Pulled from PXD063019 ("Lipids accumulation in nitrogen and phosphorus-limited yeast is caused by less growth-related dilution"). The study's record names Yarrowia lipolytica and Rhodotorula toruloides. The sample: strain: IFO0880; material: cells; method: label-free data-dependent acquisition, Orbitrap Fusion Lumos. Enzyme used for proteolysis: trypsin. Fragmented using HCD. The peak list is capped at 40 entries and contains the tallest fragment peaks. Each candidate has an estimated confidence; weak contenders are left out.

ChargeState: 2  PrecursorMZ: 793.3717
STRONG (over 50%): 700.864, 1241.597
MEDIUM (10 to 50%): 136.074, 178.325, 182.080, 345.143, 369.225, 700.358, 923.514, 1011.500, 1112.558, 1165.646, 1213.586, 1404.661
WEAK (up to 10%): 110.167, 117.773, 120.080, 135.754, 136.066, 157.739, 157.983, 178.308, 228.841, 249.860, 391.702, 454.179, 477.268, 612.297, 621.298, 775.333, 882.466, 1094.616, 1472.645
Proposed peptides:
1. IGTDERPLETEYY 99%
Theoretical neutral mass: 1584.7308 Da; Share of listed intensity explained: 43%; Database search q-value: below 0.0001; Residues the ladder does not order: G2-L8
Fragment ions:
immonium Y: 136.074
y1: 182.080
y2: 345.143
b11-H2O 2+: 612.297
b11 2+: 621.298
b8: 882.466
b9: 1011.500
b10: 1112.558
b11: 1241.597
b12: 1404.661
y12: 1472.645